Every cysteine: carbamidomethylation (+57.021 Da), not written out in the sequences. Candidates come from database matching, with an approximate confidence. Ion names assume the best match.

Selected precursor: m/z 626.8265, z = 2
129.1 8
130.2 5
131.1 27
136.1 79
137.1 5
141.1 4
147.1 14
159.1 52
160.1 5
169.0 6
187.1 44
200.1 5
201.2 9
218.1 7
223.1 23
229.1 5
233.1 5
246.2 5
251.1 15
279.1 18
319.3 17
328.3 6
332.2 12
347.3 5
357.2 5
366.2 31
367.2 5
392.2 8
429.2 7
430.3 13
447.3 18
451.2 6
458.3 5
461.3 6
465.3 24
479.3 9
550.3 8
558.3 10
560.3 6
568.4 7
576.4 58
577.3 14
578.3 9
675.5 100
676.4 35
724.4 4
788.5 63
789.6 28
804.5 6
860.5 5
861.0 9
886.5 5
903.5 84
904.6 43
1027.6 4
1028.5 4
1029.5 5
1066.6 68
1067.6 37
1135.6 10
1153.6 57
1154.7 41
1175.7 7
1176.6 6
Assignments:
675.5	y6
903.5	y8
136.1	imm Y
1066.6	y9
788.5	y7
576.4	y5
1153.6	y10
159.1	a2
187.1	b2
904.6	y8+i
1154.7	y10+i
1067.6	y9+i
676.4	y6+i
789.6	y7+i
465.3	b4
447.3	y4 or b4-H2O
319.3	y3
147.1	y1
577.3	y5+i
430.3	y4-NH3
332.2	b3-H2O
1135.6	y10-H2O
558.3	y5-H2O
201.2	y2-NH3
578.3	b5
129.1	y1-H2O
550.3	a5
429.2	y4-H2O
218.1	y2
560.3	b5-H2O
169.0	b2-H2O
200.1	y2-H2O
886.5	y8-NH3
Best candidate: VSYDIVEQTAK
Probability: 0.99
Runners-up: nothing close
Mods: none
Elemental formula: C55H89N13O20
Theoretical neutral mass: 1251.6347 Da
Precursor error: +3.0 ppm
Intensity explained: 79%
Cleavages seen: 9 of 10
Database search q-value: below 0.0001
Taxon: Nitrosopumilus maritimus
Observed mass: 1251.638 Da
Residues whose order the peaks leave open: E7-Q8

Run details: In terms of species, the sample is from Nitrosopumilus maritimus SCM1. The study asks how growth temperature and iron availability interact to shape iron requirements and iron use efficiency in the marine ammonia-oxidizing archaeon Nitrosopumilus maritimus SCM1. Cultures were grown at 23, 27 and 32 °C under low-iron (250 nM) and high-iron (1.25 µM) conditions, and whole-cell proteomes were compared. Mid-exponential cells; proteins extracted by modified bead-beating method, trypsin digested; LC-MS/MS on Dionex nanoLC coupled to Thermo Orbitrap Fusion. Conditions of this sample: strain: SCM1; material: whole cells; medium: trace metal clean medium with 1 mM ammonia. The peptides result from digestion with trypsin. Spectra from Orbitrap Fusion. The fragment scans are low resolution (about ±0.5 m/z).